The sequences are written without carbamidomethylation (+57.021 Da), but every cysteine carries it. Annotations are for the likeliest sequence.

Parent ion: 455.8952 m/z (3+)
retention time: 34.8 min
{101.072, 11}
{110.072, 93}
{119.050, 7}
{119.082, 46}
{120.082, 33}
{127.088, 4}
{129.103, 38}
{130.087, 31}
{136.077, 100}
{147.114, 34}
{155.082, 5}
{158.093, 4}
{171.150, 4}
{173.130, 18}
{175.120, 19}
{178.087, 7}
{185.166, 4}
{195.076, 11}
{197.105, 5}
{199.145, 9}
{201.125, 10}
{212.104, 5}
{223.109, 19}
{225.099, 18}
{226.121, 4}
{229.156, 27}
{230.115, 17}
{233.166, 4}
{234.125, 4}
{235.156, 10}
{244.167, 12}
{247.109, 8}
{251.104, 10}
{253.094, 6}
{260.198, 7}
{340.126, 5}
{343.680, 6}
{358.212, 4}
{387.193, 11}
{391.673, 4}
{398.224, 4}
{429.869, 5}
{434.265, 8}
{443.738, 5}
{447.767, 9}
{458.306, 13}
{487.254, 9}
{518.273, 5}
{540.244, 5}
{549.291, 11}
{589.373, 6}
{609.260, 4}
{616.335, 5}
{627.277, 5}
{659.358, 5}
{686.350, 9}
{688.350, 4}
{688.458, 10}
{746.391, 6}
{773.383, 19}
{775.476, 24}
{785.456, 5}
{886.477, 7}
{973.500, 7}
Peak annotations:
Imm-Q 101.072
Imm-H 110.072
y1-H2O+ 129.103
y1-NH3+ 130.087
Imm-Y 136.077
y1+ 147.114
int. SL-CO 173.130
int. SH-CO 197.105
int. SL 201.125
b2-H2O+ 212.104
int. YS-CO 223.109
int. SH 225.099
b2+ 230.115
int. YS 251.104
int. HD 253.094
y2+ 260.198
int. SHD 340.126
y6++ 343.680
y7++ 387.193
y4+ 434.265
y8++ 443.738
y9++ 487.254
y5+ 549.291
y6+ 686.350
y7+ 773.383
y9+ 973.500
Hits:
1. TQYSLSHDSSLK [confident]
Chemical formula: C58H92N16O22; Theoretical neutral mass: 1364.6572 Da; Error: +4.8 ppm; Share of listed intensity explained: 59%; Backbone bonds with an ion: 9 of 11; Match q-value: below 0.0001; Protein: Mis12p (MIS12, A0A1D8PRL4); Measured neutral mass: 1364.664 Da

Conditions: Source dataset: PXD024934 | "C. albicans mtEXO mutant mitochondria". The sample comes from Candida albicans. The sample: material: isolated mitochondria; extract: FASP trypsin digest. Digestion protease: trypsin. The measurements used LTQ Orbitrap Elite as the mass spectrometer and HCD for fragmentation.